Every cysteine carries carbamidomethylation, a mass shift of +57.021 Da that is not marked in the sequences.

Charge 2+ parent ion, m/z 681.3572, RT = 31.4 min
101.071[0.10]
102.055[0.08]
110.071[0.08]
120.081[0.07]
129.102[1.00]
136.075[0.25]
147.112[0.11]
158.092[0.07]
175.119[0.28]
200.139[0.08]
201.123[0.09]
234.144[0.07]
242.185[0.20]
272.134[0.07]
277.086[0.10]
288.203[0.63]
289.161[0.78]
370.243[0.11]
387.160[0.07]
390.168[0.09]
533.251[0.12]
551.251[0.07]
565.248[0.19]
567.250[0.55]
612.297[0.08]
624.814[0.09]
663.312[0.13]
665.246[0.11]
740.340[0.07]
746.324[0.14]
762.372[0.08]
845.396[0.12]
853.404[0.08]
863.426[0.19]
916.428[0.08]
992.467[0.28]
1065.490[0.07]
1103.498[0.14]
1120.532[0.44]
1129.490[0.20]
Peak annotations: {"imm Q": 101.071, "imm E": 102.055, "y1-NH3": 158.092, "y1": 175.119, "b2": 242.185, "y2": 288.203, "b3": 370.243, "y10^2": 624.814, "y5": 663.312, "y6": 762.372, "y7": 863.426, "y8": 992.467, "y9-NH3": 1103.498, "y9": 1120.532}
Likeliest peptide: LKQETVEMDIR, 99%
Modifications: none
Molecular formula: C57H100N16O20S
Theoretical neutral mass: 1360.7021 Da
Intensity explained: 37%
Species: Homo sapiens
Precursor neutral mass: 1360.700 Da
Order taken from the database: E7-D9

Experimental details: Source species: Homo sapiens. Experimental condition: material: ejaculated spermatozoa. Proteins were cut into peptides with trypsin. Spectra were acquired by HCD fragmentation.